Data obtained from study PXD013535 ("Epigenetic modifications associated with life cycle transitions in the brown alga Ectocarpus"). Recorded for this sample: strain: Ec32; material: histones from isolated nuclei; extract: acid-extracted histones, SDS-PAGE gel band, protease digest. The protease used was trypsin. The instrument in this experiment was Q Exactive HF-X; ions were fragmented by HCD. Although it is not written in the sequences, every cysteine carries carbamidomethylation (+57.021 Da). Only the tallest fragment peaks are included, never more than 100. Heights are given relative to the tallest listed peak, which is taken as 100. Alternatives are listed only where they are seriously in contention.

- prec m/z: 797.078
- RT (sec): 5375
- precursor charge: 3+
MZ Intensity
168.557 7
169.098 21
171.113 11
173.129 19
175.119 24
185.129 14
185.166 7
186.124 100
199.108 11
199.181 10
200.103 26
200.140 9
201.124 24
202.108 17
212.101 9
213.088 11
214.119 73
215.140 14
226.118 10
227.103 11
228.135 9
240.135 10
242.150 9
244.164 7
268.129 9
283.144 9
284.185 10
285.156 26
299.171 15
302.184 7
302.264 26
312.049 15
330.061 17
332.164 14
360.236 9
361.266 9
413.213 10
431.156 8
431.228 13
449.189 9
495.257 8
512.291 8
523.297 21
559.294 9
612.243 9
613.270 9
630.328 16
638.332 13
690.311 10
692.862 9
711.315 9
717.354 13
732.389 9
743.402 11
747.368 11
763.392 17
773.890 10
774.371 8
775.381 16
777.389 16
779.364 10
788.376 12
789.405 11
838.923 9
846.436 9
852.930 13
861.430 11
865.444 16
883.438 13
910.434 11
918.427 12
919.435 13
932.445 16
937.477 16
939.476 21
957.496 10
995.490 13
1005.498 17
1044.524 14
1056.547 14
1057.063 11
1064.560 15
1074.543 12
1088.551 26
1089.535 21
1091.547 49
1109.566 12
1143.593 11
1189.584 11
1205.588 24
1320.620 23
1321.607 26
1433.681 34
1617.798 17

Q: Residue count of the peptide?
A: Peptide length = 21 residues.

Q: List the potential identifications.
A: NVAQVLM[Oxidation]AIIDNPENLDYRGK (99%)

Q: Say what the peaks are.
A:
186.124 → a2+
214.119 → b2+
268.129 → b3-NH3+
285.156 → b3+
299.171 → VAQ internal
332.164 → LM[Oxidation]A internal
360.236 → y3+
413.213 → b4+
495.257 → b5-NH3+
512.291 → b5+
523.297 → y4+
638.332 → y5+
717.354 → y12++
773.890 → y13++
865.444 → y7+
939.476 → y16++
1044.524 → y18-NH3++
1088.551 → y19++
1091.547 → y9+
1205.588 → y10+
1320.620 → y11+
1433.681 → y12+
1617.798 → y14+

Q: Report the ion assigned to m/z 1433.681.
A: m/z 1433.681 is assigned as y12+, that is, the last 12 residues (IDNPENLDYRGK), charge 1+.

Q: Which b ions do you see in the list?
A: b2, b3, b4 and b5.

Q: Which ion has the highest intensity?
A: Identity of m/z 186.124: a2+ - the first 2 residues (NV), charge 1+, minus CO.